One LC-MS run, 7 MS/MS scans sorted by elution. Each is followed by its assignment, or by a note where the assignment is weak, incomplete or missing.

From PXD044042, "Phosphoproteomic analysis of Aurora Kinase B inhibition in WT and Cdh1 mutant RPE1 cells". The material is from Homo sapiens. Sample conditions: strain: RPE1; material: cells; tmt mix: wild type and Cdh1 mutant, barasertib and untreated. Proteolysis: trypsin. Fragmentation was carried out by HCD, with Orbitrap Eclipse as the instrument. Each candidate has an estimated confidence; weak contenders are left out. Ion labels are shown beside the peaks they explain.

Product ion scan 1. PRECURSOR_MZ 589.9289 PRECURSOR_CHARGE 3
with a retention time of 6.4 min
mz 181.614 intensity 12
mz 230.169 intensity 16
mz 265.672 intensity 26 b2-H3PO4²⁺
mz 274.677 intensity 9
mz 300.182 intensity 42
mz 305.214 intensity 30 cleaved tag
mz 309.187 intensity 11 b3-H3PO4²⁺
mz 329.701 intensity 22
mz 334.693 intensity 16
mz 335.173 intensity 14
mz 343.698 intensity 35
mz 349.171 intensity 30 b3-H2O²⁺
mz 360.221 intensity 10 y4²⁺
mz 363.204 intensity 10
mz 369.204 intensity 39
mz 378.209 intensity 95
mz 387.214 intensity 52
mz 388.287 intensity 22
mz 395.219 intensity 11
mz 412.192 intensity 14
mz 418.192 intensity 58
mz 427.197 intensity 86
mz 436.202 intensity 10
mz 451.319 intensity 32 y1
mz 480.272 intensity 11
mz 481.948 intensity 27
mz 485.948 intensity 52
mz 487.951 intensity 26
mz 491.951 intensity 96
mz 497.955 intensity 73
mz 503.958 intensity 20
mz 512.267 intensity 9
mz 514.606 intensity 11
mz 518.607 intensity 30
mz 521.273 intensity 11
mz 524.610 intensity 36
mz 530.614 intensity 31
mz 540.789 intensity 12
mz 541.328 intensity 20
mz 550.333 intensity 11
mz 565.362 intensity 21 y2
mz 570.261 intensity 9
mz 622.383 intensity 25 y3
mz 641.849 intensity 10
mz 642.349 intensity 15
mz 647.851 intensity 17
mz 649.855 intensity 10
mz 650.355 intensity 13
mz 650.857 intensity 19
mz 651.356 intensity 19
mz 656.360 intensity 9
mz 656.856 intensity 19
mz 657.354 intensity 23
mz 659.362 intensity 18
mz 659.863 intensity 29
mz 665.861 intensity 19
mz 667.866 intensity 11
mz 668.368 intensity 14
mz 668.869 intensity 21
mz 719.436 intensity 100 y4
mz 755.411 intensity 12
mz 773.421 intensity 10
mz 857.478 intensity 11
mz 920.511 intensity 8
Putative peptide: [TMTpro]-S[Phospho]RSS[Phospho]S[Phospho]PGNK[TMTpro] (prob. 0.35); or [TMTpro]-S[Phospho]RS[Phospho]SS[Phospho]PGNK[TMTpro] (prob. 0.30); or [TMTpro]-SRS[Phospho]S[Phospho]S[Phospho]PGNK[TMTpro] (prob. 0.25); or [TMTpro]-S[Phospho]RS[Phospho]S[Phospho]SPGNK[TMTpro] (prob. 0.05)

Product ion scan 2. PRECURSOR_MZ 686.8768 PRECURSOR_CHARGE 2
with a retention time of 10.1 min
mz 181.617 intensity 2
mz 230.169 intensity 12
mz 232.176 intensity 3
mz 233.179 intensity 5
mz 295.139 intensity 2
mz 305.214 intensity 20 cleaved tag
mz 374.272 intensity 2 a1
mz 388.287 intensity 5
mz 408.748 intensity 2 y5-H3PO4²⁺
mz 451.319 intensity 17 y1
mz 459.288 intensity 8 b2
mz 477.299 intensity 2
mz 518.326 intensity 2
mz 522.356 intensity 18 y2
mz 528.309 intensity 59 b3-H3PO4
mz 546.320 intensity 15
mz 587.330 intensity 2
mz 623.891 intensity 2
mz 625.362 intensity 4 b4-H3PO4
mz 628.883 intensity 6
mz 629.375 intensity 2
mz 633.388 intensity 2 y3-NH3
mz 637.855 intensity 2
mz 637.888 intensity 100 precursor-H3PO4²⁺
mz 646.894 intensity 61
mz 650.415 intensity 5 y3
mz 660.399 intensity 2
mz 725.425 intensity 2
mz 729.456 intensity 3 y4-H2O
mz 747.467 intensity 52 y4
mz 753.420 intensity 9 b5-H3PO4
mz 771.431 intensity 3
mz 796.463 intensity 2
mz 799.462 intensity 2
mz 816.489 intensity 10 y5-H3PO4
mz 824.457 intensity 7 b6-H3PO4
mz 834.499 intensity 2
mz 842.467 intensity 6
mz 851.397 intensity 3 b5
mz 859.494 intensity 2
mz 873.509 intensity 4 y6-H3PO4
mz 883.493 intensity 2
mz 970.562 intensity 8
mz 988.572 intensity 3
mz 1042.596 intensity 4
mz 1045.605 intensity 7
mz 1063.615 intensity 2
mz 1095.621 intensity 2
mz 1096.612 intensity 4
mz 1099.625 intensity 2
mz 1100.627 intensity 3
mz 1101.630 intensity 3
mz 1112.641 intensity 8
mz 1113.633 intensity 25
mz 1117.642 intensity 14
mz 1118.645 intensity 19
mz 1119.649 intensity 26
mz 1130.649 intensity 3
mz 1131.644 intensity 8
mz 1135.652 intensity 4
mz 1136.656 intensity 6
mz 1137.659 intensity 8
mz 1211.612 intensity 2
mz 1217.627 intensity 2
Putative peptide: [TMTpro]-PGS[Phospho]PQAK[TMTpro] (prob. 0.99)

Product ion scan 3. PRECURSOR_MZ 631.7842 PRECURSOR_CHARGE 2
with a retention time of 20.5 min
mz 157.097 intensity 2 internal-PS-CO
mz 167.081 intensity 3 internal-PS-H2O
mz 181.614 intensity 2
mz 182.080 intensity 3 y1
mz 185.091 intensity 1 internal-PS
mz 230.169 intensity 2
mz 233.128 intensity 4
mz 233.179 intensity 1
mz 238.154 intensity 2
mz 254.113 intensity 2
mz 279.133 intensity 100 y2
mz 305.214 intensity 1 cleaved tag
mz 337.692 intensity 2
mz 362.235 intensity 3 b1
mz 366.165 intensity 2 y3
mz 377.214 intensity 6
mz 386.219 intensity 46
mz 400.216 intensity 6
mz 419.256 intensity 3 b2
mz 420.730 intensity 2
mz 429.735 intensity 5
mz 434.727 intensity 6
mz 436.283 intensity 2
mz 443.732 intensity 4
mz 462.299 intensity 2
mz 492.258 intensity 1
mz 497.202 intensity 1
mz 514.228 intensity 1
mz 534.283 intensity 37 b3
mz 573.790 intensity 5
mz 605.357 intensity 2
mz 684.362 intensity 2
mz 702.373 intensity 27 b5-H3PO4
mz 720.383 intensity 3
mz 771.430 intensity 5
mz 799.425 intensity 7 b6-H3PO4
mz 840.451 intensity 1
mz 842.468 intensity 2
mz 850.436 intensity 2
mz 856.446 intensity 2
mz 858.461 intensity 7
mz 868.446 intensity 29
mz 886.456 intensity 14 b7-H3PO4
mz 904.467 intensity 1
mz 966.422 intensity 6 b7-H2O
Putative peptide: [TMTpro]-GGDVS[Phospho]PSPY (prob. 0.95)

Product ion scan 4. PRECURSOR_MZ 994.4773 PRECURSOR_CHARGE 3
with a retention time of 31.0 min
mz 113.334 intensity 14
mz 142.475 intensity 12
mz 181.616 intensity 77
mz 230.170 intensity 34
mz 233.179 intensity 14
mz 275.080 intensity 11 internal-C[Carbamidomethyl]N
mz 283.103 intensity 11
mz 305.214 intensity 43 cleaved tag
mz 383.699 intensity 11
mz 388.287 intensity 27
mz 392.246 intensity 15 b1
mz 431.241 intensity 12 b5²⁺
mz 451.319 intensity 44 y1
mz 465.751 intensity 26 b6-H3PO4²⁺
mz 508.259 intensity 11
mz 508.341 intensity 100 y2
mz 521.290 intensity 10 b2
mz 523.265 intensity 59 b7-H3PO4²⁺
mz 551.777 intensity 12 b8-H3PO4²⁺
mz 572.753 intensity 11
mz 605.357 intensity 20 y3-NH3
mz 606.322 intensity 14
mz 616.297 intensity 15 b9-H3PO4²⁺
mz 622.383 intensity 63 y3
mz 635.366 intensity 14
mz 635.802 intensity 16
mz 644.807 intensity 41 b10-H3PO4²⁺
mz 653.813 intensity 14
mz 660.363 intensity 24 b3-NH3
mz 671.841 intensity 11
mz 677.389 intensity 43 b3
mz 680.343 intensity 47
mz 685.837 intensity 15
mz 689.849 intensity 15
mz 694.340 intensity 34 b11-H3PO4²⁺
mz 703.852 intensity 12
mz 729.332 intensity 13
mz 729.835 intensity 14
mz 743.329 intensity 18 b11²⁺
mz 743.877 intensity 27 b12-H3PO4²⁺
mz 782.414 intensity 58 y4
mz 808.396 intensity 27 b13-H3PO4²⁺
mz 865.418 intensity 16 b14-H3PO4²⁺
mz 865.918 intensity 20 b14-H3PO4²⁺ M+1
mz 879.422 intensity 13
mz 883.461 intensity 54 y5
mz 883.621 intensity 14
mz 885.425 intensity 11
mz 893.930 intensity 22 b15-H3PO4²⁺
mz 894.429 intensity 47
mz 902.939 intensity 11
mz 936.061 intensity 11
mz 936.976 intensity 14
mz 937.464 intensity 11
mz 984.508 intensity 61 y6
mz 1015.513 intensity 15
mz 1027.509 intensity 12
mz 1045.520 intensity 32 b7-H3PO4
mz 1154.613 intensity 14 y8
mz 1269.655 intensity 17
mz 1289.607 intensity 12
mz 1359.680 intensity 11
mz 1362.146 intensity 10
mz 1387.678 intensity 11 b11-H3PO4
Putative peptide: [TMTpro]-SERPSS[Phospho]DGEGVVENGITTC[Carbamidomethyl]NGK[TMTpro] (prob. 0.95); or [TMTpro]-SERPS[Phospho]SDGEGVVENGITTC[Carbamidomethyl]NGK[TMTpro] (prob. 0.05)

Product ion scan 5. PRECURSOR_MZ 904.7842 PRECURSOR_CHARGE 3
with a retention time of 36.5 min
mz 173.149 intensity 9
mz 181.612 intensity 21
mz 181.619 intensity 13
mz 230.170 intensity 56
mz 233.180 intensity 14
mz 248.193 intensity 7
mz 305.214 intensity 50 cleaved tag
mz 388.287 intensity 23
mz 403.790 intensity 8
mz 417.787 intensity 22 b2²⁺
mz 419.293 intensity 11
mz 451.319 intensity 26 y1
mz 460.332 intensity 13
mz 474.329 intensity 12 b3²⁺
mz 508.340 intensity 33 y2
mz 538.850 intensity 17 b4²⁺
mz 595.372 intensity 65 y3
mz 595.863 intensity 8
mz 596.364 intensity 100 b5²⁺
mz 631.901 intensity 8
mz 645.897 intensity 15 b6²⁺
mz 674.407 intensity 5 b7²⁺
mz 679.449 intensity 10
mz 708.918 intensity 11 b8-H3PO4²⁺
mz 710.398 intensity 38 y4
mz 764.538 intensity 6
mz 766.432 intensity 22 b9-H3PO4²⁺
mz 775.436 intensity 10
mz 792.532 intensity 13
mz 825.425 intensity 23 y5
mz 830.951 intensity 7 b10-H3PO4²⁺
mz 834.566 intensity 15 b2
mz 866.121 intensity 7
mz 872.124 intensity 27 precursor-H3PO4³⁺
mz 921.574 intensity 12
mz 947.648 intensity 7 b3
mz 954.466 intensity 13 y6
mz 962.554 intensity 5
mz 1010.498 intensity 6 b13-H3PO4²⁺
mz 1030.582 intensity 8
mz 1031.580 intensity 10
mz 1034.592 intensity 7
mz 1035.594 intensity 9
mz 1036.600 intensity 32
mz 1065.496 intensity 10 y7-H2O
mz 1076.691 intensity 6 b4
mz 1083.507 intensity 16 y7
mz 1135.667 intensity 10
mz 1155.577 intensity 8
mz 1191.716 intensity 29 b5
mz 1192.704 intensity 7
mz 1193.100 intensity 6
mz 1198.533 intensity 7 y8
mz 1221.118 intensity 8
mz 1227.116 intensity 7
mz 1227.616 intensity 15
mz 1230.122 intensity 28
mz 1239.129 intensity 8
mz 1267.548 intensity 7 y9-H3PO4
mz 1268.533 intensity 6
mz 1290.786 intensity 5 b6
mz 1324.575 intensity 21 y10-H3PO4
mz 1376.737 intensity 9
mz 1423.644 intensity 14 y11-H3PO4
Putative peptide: [TMTpro]-PK[TMTpro]IEDVGS[Phospho]DEEDDSGK[TMTpro] (prob. 0.99)

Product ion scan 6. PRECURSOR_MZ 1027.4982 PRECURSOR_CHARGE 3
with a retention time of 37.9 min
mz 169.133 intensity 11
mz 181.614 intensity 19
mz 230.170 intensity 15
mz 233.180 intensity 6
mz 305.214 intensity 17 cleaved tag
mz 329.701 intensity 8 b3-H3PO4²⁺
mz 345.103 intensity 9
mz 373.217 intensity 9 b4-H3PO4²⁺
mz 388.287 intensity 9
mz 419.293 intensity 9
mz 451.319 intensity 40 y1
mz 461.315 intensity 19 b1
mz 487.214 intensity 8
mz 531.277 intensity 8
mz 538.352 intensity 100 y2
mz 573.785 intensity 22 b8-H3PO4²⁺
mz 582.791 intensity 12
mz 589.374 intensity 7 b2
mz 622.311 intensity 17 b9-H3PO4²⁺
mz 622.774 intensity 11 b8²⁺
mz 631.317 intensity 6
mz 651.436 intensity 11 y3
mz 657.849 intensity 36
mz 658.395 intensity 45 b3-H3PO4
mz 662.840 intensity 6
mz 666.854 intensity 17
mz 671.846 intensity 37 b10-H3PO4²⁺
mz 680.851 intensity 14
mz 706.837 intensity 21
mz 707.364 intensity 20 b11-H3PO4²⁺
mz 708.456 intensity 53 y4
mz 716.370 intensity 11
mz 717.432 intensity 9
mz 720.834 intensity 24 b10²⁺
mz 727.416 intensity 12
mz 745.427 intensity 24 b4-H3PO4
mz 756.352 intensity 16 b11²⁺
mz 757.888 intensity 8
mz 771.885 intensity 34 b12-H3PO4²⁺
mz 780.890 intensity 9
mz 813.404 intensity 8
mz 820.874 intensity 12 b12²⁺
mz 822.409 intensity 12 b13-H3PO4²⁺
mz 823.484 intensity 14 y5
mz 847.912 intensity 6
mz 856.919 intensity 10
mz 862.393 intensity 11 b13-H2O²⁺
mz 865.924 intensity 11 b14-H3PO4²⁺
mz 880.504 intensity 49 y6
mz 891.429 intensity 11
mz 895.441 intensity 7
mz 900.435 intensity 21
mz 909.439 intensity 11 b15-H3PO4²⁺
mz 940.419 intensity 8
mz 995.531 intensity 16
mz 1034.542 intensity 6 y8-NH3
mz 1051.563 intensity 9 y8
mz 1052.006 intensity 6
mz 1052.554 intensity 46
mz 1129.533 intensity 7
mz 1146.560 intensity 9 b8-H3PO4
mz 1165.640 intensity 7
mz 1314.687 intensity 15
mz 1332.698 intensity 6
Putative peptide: [TMTpro]-RQS[Phospho]SPSC[Carbamidomethyl]GPVAETSSIGNGDGISK[TMTpro] picked at isotope +1 (prob. 0.60); or [TMTpro]-RQSS[Phospho]PSC[Carbamidomethyl]GPVAETSSIGNGDGISK[TMTpro] picked at isotope +1 (prob. 0.15); or [TMTpro]-RQSSPSC[Carbamidomethyl]GPVAETS[Phospho]SIGN[Deamidated]GDGISK[TMTpro] (prob. 0.10)

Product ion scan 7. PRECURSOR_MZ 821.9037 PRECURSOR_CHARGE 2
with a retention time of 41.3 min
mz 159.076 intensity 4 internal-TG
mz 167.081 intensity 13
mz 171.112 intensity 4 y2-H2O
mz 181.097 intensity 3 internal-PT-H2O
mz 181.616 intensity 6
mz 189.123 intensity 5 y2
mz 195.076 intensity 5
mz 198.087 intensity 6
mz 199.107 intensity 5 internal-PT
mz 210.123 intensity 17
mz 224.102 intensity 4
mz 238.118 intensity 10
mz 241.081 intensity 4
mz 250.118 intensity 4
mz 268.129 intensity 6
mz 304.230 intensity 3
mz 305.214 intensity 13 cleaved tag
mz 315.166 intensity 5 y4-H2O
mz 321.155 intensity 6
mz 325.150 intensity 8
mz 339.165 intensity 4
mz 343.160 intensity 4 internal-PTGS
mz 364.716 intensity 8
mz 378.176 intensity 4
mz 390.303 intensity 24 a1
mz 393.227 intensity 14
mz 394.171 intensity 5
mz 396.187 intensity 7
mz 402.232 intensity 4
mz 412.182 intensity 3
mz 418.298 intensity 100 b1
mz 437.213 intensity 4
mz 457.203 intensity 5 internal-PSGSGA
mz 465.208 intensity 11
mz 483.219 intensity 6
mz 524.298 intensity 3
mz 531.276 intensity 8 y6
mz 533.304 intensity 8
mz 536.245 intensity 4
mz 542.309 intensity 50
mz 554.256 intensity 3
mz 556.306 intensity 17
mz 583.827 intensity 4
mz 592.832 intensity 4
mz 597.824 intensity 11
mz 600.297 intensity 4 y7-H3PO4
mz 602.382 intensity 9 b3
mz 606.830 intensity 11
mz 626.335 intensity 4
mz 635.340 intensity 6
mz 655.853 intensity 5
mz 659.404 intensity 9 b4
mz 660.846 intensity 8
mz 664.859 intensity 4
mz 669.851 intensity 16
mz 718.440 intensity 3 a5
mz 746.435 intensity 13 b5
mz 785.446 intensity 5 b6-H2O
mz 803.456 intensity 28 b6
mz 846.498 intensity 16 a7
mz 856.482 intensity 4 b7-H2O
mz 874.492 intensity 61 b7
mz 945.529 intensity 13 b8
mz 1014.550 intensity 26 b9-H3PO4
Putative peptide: [TMTpro]-LPSGSGAAS[Phospho]PTGSAV (prob. 0.99)